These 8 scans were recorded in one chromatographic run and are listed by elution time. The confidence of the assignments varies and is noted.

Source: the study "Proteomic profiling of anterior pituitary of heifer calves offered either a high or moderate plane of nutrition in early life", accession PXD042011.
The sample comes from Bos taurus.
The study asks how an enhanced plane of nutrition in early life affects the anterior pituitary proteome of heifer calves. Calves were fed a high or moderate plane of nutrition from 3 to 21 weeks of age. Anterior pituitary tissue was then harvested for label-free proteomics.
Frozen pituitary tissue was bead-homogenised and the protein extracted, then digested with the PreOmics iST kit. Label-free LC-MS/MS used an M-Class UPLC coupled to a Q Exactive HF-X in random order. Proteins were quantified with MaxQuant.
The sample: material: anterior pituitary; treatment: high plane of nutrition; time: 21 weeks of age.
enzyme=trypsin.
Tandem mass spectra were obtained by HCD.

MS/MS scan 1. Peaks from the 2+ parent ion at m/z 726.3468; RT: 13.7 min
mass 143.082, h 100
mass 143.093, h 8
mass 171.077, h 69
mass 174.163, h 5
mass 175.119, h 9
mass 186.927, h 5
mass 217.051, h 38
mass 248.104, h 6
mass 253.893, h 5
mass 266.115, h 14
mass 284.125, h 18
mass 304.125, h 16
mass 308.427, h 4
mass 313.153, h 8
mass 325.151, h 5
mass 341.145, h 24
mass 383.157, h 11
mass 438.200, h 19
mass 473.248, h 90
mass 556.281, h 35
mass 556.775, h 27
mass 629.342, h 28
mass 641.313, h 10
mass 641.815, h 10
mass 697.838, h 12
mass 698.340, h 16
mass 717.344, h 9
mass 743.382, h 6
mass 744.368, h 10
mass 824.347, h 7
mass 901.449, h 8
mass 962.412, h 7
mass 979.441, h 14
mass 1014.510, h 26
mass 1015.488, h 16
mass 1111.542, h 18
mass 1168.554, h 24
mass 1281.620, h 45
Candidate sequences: {"GP(+15.99)P(+15.99)GPP(+15.99)GTNGVP(+15.99)GQR": 0.75}
Annotated peaks:
mass 143.082, h 100, assignment a2
mass 143.093, h 8, assignment unknown
mass 171.077, h 69, assignment b2
mass 174.163, h 5, assignment unknown
mass 175.119, h 9, assignment y1
mass 186.927, h 5, assignment unknown
mass 217.051, h 38, assignment unknown
mass 248.104, h 6, assignment unknown
mass 253.893, h 5, assignment unknown
mass 266.115, h 14, assignment b3-H2O
mass 284.125, h 18, assignment b3
mass 304.125, h 16, assignment unknown
mass 308.427, h 4, assignment unknown
mass 313.153, h 8, assignment a4
mass 325.151, h 5, assignment int GPP(+15.99)G
mass 341.145, h 24, assignment b4
mass 383.157, h 11, assignment unknown
mass 438.200, h 19, assignment b5
mass 473.248, h 90, assignment y4
mass 556.281, h 35, assignment y11 2+
mass 556.775, h 27, assignment unknown
mass 629.342, h 28, assignment y6
mass 641.313, h 10, assignment y13 2+
mass 641.815, h 10, assignment y13 2+ isotope
mass 697.838, h 12, assignment y14 2+
mass 698.340, h 16, assignment y14 2+ isotope
mass 717.344, h 9, assignment precursor-H2O 2+
mass 743.382, h 6, assignment y7
mass 744.368, h 10, assignment unknown
mass 824.347, h 7, assignment unknown
mass 901.449, h 8, assignment y9
mass 962.412, h 7, assignment unknown
mass 979.441, h 14, assignment b11
mass 1014.510, h 26, assignment unknown
mass 1015.488, h 16, assignment unknown
mass 1111.542, h 18, assignment y11
mass 1168.554, h 24, assignment unknown
mass 1281.620, h 45, assignment y13

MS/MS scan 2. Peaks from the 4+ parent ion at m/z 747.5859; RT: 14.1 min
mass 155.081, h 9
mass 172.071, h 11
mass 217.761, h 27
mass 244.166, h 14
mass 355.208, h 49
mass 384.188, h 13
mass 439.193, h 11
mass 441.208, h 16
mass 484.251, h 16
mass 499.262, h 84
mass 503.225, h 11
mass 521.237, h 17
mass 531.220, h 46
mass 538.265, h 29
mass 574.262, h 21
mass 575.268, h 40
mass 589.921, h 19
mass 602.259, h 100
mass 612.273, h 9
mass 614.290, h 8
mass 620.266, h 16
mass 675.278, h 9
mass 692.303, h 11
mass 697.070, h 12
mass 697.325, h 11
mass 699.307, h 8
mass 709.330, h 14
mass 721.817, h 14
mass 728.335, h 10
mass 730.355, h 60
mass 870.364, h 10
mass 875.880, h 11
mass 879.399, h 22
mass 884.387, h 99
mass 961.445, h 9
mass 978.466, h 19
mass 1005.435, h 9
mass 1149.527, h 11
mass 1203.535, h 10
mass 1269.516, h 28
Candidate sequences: {"GPP(+15.99)GNVGNP(+15.99)GVNGAP(+15.99)GEAGRDGNP(+15.99)GNDGPP(+15.99)GR": 0.35}
Annotated peaks:
mass 155.081, h 9, assignment b2
mass 172.071, h 11, assignment int GN
mass 217.761, h 27, assignment unknown
mass 244.166, h 14, assignment unknown
mass 355.208, h 49, assignment unknown
mass 384.188, h 13, assignment int P(+15.99)GNV
mass 439.193, h 11, assignment b5
mass 441.208, h 16, assignment int P(+15.99)GNVG
mass 484.251, h 16, assignment unknown
mass 499.262, h 84, assignment y5
mass 503.225, h 11, assignment unknown
mass 521.237, h 17, assignment b6-NH3
mass 531.220, h 46, assignment unknown
mass 538.265, h 29, assignment b6
mass 574.262, h 21, assignment unknown
mass 575.268, h 40, assignment unknown
mass 589.921, h 19, assignment y18 3+
mass 602.259, h 100, assignment unknown
mass 612.273, h 9, assignment unknown
mass 614.290, h 8, assignment y6
mass 620.266, h 16, assignment unknown
mass 675.278, h 9, assignment unknown
mass 692.303, h 11, assignment b8-NH3
mass 697.070, h 12, assignment unknown
mass 697.325, h 11, assignment unknown
mass 699.307, h 8, assignment y14 2+
mass 709.330, h 14, assignment b8
mass 721.817, h 14, assignment unknown
mass 728.335, h 10, assignment y7
mass 730.355, h 60, assignment unknown
mass 870.364, h 10, assignment unknown
mass 875.880, h 11, assignment y18-NH3 2+
mass 879.399, h 22, assignment b10
mass 884.387, h 99, assignment y18 2+
mass 961.445, h 9, assignment b11-NH3
mass 978.466, h 19, assignment b11
mass 1005.435, h 9, assignment y21 2+
mass 1149.527, h 11, assignment b13
mass 1203.535, h 10, assignment b14-NH3
mass 1269.516, h 28, assignment unknown

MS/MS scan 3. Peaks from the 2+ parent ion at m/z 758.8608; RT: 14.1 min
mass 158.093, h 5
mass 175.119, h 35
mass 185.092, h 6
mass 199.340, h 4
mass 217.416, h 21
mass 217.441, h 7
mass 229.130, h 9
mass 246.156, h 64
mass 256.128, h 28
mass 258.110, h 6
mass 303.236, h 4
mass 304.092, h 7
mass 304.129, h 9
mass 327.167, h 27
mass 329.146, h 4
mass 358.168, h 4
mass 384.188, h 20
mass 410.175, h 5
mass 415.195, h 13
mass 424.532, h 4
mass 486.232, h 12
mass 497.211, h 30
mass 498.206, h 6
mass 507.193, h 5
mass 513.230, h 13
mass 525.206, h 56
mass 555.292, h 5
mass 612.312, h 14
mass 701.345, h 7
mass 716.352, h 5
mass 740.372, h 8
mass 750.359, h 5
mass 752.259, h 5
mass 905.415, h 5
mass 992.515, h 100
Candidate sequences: {"DGASGHP(+15.99)GPIGP(+15.99)P(+15.99)GPR": 0.15, "DGASGHP(+15.99)GPIGPP(+15.99)GP(+15.99)R": 0.15}
The peaks do not settle the modification site.
Annotated peaks (first sequence):
mass 158.093, h 5, assignment y1-NH3
mass 175.119, h 35, assignment y1
mass 185.092, h 6, assignment unknown
mass 199.340, h 4, assignment unknown
mass 217.416, h 21, assignment unknown
mass 217.441, h 7, assignment unknown
mass 229.130, h 9, assignment unknown
mass 246.156, h 64, assignment unknown
mass 256.128, h 28, assignment unknown
mass 258.110, h 6, assignment unknown
mass 303.236, h 4, assignment unknown
mass 304.092, h 7, assignment unknown
mass 304.129, h 9, assignment unknown
mass 327.167, h 27, assignment unknown
mass 329.146, h 4, assignment unknown
mass 358.168, h 4, assignment unknown
mass 384.188, h 20, assignment unknown
mass 410.175, h 5, assignment unknown
mass 415.195, h 13, assignment unknown
mass 424.532, h 4, assignment unknown
mass 486.232, h 12, assignment unknown
mass 497.211, h 30, assignment a6
mass 498.206, h 6, assignment unknown
mass 507.193, h 5, assignment b6-H2O
mass 513.230, h 13, assignment unknown
mass 525.206, h 56, assignment b6
mass 555.292, h 5, assignment y5
mass 612.312, h 14, assignment y6
mass 701.345, h 7, assignment y15 2+
mass 716.352, h 5, assignment unknown
mass 740.372, h 8, assignment unknown
mass 750.359, h 5, assignment precursor-NH3 2+
mass 752.259, h 5, assignment unknown
mass 905.415, h 5, assignment b10
mass 992.515, h 100, assignment y10

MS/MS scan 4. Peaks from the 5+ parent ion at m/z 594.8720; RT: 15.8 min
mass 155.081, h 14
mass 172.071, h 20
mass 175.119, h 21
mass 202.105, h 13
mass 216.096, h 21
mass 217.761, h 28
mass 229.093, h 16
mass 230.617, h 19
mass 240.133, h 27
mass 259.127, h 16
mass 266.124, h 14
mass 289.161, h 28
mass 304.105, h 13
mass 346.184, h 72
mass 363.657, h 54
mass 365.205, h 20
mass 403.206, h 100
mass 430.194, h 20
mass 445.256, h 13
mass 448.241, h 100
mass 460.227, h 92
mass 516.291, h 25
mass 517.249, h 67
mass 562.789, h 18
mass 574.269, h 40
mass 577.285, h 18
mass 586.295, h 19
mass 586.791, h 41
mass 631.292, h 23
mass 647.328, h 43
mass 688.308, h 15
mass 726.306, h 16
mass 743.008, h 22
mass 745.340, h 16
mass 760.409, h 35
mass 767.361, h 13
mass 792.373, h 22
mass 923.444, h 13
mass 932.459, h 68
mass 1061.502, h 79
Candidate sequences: {"RAHT(+79.97)PTPGIYMGRPTHSGGGGGGGGGGGGGGGR": 0.85}
Annotated peaks:
mass 155.081, h 14, assignment int PG
mass 172.071, h 20, assignment int GGG
mass 175.119, h 21, assignment y1
mass 202.105, h 13, assignment y5 2+
mass 216.096, h 21, assignment unknown
mass 217.761, h 28, assignment unknown
mass 229.093, h 16, assignment int GGGG
mass 230.617, h 19, assignment y6 2+
mass 240.133, h 27, assignment unknown
mass 259.127, h 16, assignment y7 2+
mass 266.124, h 14, assignment unknown
mass 289.161, h 28, assignment y3
mass 304.105, h 13, assignment unknown
mass 346.184, h 72, assignment y4
mass 363.657, h 54, assignment b6-H2O 2+
mass 365.205, h 20, assignment b3
mass 403.206, h 100, assignment y5
mass 430.194, h 20, assignment y13 2+
mass 445.256, h 13, assignment unknown
mass 448.241, h 100, assignment b4-H3PO4
mass 460.227, h 92, assignment y6
mass 516.291, h 25, assignment unknown
mass 517.249, h 67, assignment y7
mass 562.789, h 18, assignment unknown
mass 574.269, h 40, assignment y8
mass 577.285, h 18, assignment unknown
mass 586.295, h 19, assignment unknown
mass 586.791, h 41, assignment unknown
mass 631.292, h 23, assignment y9
mass 647.328, h 43, assignment unknown
mass 688.308, h 15, assignment y10
mass 726.306, h 16, assignment b6-H2O
mass 743.008, h 22, assignment y27 3+
mass 745.340, h 16, assignment y11
mass 760.409, h 35, assignment unknown
mass 767.361, h 13, assignment unknown
mass 792.373, h 22, assignment unknown
mass 923.444, h 13, assignment unknown
mass 932.459, h 68, assignment unknown
mass 1061.502, h 79, assignment unknown

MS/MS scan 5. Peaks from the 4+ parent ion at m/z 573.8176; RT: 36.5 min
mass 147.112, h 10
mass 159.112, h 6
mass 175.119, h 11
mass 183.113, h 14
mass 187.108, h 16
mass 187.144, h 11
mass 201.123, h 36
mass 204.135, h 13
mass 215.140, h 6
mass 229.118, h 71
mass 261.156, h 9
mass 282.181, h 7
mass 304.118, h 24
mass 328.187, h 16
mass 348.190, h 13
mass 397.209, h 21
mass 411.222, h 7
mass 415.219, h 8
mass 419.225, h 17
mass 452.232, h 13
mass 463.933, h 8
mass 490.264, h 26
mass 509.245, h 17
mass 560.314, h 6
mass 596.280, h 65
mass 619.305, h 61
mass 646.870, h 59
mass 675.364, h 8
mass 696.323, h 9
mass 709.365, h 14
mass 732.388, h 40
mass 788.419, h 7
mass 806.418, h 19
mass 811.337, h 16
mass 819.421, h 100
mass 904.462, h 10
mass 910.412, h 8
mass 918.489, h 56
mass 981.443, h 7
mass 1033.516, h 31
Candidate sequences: {"K(+57.02)KEEAPSLRPVPPPISGGGYR": 0.15, "KK(+57.02)EEAPSLRPVPPPISGGGYR": 0.05, "(+57.02)-KKEEAPSLRPVPPPISGGGYR": 0.05}
The peaks do not settle the modification site.
Annotated peaks (first sequence):
mass 147.112, h 10, assignment unknown
mass 159.112, h 6, assignment unknown
mass 175.119, h 11, assignment y1
mass 183.113, h 14, assignment unknown
mass 187.108, h 16, assignment unknown
mass 187.144, h 11, assignment unknown
mass 201.123, h 36, assignment unknown
mass 204.135, h 13, assignment unknown
mass 215.140, h 6, assignment unknown
mass 229.118, h 71, assignment unknown
mass 261.156, h 9, assignment unknown
mass 282.181, h 7, assignment unknown
mass 304.118, h 24, assignment unknown
mass 328.187, h 16, assignment unknown
mass 348.190, h 13, assignment unknown
mass 397.209, h 21, assignment unknown
mass 411.222, h 7, assignment unknown
mass 415.219, h 8, assignment unknown
mass 419.225, h 17, assignment unknown
mass 452.232, h 13, assignment unknown
mass 463.933, h 8, assignment b12 3+
mass 490.264, h 26, assignment unknown
mass 509.245, h 17, assignment y5
mass 560.314, h 6, assignment unknown
mass 596.280, h 65, assignment y6
mass 619.305, h 61, assignment unknown
mass 646.870, h 59, assignment b11 2+
mass 675.364, h 8, assignment unknown
mass 696.323, h 9, assignment unknown
mass 709.365, h 14, assignment y7
mass 732.388, h 40, assignment unknown
mass 788.419, h 7, assignment unknown
mass 806.418, h 19, assignment y8
mass 811.337, h 16, assignment unknown
mass 819.421, h 100, assignment unknown
mass 904.462, h 10, assignment unknown
mass 910.412, h 8, assignment unknown
mass 918.489, h 56, assignment unknown
mass 981.443, h 7, assignment unknown
mass 1033.516, h 31, assignment unknown

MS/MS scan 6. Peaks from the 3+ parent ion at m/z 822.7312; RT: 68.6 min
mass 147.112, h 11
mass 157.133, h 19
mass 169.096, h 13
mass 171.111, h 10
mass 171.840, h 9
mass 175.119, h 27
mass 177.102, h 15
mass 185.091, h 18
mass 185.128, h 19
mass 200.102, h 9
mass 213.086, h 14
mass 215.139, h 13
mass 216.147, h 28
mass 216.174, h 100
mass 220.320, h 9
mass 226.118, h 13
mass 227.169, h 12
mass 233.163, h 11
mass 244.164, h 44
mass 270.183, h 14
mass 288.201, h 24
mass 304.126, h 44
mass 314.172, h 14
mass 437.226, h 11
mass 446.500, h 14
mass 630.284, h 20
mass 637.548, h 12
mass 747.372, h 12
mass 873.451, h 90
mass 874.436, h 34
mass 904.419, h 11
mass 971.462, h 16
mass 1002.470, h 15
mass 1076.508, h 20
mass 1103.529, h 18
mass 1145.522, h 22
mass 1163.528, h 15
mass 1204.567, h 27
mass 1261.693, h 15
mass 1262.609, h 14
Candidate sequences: {"LTIHYEN(+0.98)GFSVTTEPQEGAFPK": 0.80}
Annotated peaks:
mass 147.112, h 11, assignment y1
mass 157.133, h 19, assignment unknown
mass 169.096, h 13, assignment unknown
mass 171.111, h 10, assignment unknown
mass 171.840, h 9, assignment unknown
mass 175.119, h 27, assignment unknown
mass 177.102, h 15, assignment unknown
mass 185.091, h 18, assignment unknown
mass 185.128, h 19, assignment unknown
mass 200.102, h 9, assignment unknown
mass 213.086, h 14, assignment unknown
mass 215.139, h 13, assignment b2
mass 216.147, h 28, assignment unknown
mass 216.174, h 100, assignment unknown
mass 220.320, h 9, assignment unknown
mass 226.118, h 13, assignment unknown
mass 227.169, h 12, assignment unknown
mass 233.163, h 11, assignment unknown
mass 244.164, h 44, assignment y2
mass 270.183, h 14, assignment unknown
mass 288.201, h 24, assignment unknown
mass 304.126, h 44, assignment unknown
mass 314.172, h 14, assignment unknown
mass 437.226, h 11, assignment y8 2+
mass 446.500, h 14, assignment unknown
mass 630.284, h 20, assignment int PQEGAF
mass 637.548, h 12, assignment unknown
mass 747.372, h 12, assignment unknown
mass 873.451, h 90, assignment y8
mass 874.436, h 34, assignment unknown
mass 904.419, h 11, assignment unknown
mass 971.462, h 16, assignment unknown
mass 1002.470, h 15, assignment y9
mass 1076.508, h 20, assignment b9
mass 1103.529, h 18, assignment y10
mass 1145.522, h 22, assignment b10-H2O
mass 1163.528, h 15, assignment b10
mass 1204.567, h 27, assignment y11
mass 1261.693, h 15, assignment unknown
mass 1262.609, h 14, assignment b11

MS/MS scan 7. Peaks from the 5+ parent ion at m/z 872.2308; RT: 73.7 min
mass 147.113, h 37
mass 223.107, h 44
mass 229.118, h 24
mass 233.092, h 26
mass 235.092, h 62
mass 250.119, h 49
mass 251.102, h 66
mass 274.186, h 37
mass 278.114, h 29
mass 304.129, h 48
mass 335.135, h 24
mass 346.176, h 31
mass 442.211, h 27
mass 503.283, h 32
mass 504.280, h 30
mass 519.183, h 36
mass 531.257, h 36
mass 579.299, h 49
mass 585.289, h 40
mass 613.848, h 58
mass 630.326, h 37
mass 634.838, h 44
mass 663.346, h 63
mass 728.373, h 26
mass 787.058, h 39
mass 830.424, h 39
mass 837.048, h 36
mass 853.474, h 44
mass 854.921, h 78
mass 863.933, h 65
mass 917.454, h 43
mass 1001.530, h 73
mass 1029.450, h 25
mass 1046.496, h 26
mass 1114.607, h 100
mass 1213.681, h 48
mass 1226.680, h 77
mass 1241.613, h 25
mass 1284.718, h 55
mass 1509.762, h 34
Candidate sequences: unidentified

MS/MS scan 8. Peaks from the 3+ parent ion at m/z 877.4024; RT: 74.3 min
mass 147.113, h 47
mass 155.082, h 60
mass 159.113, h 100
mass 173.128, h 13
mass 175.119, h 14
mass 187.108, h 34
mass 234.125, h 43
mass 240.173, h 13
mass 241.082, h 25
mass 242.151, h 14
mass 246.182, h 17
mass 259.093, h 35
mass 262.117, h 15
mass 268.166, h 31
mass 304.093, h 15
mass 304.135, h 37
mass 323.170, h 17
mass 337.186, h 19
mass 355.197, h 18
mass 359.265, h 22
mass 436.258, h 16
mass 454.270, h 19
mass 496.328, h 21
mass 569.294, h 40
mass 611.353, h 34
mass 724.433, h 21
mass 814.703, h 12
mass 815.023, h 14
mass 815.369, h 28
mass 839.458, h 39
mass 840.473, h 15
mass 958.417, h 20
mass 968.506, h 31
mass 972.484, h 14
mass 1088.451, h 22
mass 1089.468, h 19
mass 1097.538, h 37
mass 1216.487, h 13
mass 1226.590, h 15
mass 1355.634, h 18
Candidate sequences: {"SVPGLSVDMEEEEEEEDIDHLVK with an M+2 precursor": 0.99}
Annotated peaks:
mass 147.113, h 47, assignment y1
mass 155.082, h 60, assignment int PG
mass 159.113, h 100, assignment a2
mass 173.128, h 13, assignment unknown
mass 175.119, h 14, assignment unknown
mass 187.108, h 34, assignment b2
mass 234.125, h 43, assignment unknown
mass 240.173, h 13, assignment unknown
mass 241.082, h 25, assignment int EE-H2O
mass 242.151, h 14, assignment unknown
mass 246.182, h 17, assignment y2
mass 259.093, h 35, assignment int EE
mass 262.117, h 15, assignment unknown
mass 268.166, h 31, assignment int PGL
mass 304.093, h 15, assignment unknown
mass 304.135, h 37, assignment unknown
mass 323.170, h 17, assignment b4-H2O
mass 337.186, h 19, assignment unknown
mass 355.197, h 18, assignment int PGLS
mass 359.265, h 22, assignment y3
mass 436.258, h 16, assignment b5-H2O
mass 454.270, h 19, assignment b5
mass 496.328, h 21, assignment y4
mass 569.294, h 40, assignment int PGLSVD
mass 611.353, h 34, assignment y5
mass 724.433, h 21, assignment y6
mass 814.703, h 12, assignment y21 3+
mass 815.023, h 14, assignment unknown
mass 815.369, h 28, assignment unknown
mass 839.458, h 39, assignment y7
mass 840.473, h 15, assignment unknown
mass 958.417, h 20, assignment unknown
mass 968.506, h 31, assignment y8
mass 972.484, h 14, assignment unknown
mass 1088.451, h 22, assignment unknown
mass 1089.468, h 19, assignment unknown
mass 1097.538, h 37, assignment y9
mass 1216.487, h 13, assignment unknown
mass 1226.590, h 15, assignment y10
mass 1355.634, h 18, assignment y11